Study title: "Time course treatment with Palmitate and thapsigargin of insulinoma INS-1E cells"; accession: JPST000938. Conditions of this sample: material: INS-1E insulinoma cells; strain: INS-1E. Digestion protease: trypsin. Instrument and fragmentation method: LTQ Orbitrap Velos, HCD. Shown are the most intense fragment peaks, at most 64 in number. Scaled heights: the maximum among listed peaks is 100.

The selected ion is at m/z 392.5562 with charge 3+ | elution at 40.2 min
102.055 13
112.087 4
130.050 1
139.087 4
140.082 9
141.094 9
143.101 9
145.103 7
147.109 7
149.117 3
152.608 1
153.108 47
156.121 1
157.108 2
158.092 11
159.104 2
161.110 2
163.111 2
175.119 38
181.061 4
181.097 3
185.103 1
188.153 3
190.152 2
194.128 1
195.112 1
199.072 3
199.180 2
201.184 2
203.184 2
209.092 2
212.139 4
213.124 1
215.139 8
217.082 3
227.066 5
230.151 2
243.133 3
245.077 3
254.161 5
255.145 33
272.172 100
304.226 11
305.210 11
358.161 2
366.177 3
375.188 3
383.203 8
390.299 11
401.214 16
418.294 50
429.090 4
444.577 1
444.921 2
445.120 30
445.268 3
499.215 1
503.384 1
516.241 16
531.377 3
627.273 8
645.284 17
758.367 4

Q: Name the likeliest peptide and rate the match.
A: (+304.21)-LLEDEPR
Estimated probability: 99%
Next best: nothing close

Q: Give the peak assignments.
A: 102.055 = imm. E, 112.087 = imm. R-NH3, 157.108 = y1-H2O+, 158.092 = y1-NH3+, 175.119 = y1+, 215.139 = int. LE-CO, 217.082 = int. ED-CO, 227.066 = int. ED-H2O, 243.133 = int. LE, 245.077 = int. ED, 254.161 = y2-H2O+, 255.145 = y2-NH3+, 272.172 = y2+, 305.210 = intact tag, 358.161 = int. LED, 383.203 = y3-H2O+, 390.299 = a1+, 401.214 = y3+, 418.294 = b1+, 499.215 = y4-NH3+, 503.384 = a2+, 516.241 = y4+, 531.377 = b2+, 627.273 = y5-H2O+, 645.284 = y5+, 758.367 = y6+